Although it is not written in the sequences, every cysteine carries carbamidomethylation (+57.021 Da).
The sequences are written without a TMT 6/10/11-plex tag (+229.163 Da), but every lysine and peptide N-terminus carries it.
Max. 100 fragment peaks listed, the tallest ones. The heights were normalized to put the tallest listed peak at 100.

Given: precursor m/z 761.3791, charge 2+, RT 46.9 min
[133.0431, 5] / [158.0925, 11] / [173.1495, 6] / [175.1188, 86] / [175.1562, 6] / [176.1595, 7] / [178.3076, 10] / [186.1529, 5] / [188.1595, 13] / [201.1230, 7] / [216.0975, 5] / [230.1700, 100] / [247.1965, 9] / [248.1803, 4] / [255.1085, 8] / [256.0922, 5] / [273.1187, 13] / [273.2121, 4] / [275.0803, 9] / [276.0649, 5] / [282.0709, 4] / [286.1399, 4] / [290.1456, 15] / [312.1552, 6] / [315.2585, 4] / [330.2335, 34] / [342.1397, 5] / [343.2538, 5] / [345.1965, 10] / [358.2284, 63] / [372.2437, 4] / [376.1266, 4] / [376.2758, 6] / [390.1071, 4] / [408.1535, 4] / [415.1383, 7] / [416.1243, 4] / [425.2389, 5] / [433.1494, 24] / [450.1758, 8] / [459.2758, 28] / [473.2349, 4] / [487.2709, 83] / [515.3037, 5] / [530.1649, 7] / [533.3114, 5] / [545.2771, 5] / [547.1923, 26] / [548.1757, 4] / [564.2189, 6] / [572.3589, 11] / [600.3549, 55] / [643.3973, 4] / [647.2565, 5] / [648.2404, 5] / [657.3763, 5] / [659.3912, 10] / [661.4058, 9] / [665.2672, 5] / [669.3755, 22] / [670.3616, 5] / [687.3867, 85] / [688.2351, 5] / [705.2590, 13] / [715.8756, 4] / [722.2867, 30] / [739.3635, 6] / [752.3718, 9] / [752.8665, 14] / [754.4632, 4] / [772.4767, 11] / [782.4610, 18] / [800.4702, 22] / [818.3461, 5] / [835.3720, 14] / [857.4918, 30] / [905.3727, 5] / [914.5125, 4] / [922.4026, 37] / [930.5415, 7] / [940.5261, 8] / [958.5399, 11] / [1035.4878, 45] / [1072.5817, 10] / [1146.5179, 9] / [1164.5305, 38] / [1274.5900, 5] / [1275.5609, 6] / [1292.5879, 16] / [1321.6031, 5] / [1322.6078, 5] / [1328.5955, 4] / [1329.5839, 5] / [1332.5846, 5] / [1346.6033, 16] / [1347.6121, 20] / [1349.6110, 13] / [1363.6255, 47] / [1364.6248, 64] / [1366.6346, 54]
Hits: {"QELSIGTNCDR": "99%"}
Theoretical neutral mass: 1520.7456 Da | Bond coverage: 10 of 10 | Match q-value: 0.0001 | From protein: Meprin A subunit beta (Mep1b, Q61847) | Protein's organism: Mus musculus | Observed mass: 1520.744 Da | Residues whose order the peaks leave open: none
Matched peaks: 133.0431 imm. C(cam); 158.0925 y1-17; 175.1188 y1; 201.1230 internal-LS; 216.0975 internal-TN; 230.1700 cleaved tag; 273.1187 y2-17; 275.0803 internal-NC; 276.0649 internal-CD; 290.1456 y2; 330.2335 a1; 358.2284 b1; 376.1266 internal-TNC; 390.1071 internal-NCD; 433.1494 y3-17; 450.1758 y3; 459.2758 a2; 487.2709 b2; 547.1923 y4-17; 564.2189 y4; 572.3589 a3; 600.3549 b3; 647.2565 y5-18; 648.2404 y5-17; 659.3912 a4; 665.2672 y5; 669.3755 b4-18; 670.3616 b4-17; 687.3867 b4; 705.2590 y6-17; 722.2867 y6; 752.3718 precursor-18(2+); 752.8665 precursor-17(2+); 772.4767 a5; 782.4610 b5-18; 800.4702 b5; 818.3461 y7-17; 835.3720 y7; 857.4918 b6; 905.3727 y8-17; 922.4026 y8; 930.5415 a7; 940.5261 b7-18; 958.5399 b7; 1035.4878 y9; 1072.5817 b8; 1146.5179 y10-18; 1164.5305 y10

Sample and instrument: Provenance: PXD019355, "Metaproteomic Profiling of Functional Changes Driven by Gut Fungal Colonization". Biological source: Mus musculus. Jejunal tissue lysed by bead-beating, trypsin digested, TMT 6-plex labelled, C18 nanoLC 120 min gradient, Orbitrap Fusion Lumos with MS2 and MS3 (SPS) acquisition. Recorded for this sample: material: jejunal tissue. Protease used: trypsin. Mass spectrometer Orbitrap Fusion Lumos, fragmentation HCD.